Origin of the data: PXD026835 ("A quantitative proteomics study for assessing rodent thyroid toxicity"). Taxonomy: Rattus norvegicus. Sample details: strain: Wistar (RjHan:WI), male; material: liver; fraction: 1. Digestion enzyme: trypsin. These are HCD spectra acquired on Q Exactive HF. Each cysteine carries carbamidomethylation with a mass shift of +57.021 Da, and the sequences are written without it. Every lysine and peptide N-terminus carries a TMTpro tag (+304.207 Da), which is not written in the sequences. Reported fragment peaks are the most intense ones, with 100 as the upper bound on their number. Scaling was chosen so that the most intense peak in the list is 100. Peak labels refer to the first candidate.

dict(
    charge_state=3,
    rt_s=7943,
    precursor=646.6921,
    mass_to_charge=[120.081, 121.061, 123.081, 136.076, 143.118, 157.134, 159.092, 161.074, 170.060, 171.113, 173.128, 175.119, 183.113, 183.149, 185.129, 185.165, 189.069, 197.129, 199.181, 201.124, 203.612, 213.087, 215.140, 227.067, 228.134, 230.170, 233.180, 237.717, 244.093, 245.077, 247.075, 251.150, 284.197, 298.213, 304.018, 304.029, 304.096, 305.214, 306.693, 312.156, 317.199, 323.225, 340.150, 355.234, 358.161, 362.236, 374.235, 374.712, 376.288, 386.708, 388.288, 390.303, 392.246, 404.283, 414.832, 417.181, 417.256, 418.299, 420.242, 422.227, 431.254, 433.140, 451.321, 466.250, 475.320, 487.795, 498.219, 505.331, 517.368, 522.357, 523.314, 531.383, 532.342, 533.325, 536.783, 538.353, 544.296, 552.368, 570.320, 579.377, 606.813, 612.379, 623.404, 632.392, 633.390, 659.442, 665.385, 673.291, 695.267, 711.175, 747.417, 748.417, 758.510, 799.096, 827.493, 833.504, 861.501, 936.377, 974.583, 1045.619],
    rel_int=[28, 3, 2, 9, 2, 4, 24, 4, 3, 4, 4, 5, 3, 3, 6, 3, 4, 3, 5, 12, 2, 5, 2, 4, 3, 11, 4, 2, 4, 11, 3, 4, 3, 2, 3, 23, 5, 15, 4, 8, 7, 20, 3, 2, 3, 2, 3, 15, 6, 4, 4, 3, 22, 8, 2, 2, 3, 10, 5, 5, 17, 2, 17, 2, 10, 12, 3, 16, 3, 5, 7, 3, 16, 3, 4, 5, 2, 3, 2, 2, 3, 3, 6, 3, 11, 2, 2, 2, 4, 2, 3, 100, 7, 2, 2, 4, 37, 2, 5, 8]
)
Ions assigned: b1 +S 392.246, b2 +L 505.331, b3 +Q 633.390, b4 +D 748.417, b5 +I 861.501, b6 +I 974.583, b7 +A 1045.619, y2-H2O 201.124, a5 833.504, ILG internal 284.197, IIA internal 298.213, DEL-H2O internal 340.150, AILG internal 355.234, DEL internal 358.161, whole tag 305.214
Best candidate: SLQDIIAILGM[+15.9949]DELS
Reliability: 90%
Alternative assignments: none close
Theoretical neutral mass: 1937.0352 Da | Precursor mass error: +9.9 ppm | Matched intensity: 34% | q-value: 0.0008 | Specificity: one end was not made by the enzyme